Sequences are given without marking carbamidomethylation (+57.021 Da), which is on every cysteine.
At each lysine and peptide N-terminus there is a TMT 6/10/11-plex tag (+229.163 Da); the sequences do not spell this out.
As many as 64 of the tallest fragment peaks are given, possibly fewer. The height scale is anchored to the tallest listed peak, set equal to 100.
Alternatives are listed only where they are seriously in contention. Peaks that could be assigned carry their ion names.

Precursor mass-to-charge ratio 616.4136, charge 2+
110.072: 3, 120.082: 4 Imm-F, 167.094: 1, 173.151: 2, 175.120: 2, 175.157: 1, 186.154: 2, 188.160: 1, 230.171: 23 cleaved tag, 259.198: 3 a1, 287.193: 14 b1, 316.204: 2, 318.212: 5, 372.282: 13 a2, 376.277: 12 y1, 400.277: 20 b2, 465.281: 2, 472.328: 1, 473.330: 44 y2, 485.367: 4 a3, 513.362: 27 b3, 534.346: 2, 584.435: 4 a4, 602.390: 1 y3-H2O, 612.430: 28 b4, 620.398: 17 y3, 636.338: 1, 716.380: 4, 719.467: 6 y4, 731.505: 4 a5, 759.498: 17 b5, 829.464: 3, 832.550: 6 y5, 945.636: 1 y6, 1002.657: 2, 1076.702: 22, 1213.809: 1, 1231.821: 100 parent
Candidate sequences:
#1 GILVFPK, 99%
Formula: C55[13C]8H104N10[15N]2O12; Matched intensity: 86%; Backbone bonds with an ion: 6 of 6; Organism: Cupriavidus necator; Precursor neutral mass: 1230.813 Da; Residues the ladder does not order: none

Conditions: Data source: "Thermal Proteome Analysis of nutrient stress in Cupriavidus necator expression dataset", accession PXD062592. Species sampled: Cupriavidus necator H16. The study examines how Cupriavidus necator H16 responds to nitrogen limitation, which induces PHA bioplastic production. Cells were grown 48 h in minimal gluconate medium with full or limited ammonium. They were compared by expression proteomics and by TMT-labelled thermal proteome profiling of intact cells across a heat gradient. Sample details: strain: H16; material: cells. Digestion was done with trypsin. The mass spectrometer used for acquisition was Q Exactive. The peak lists were processed by MaxQuant, which moves fragments of known charge to their 1+ m/z.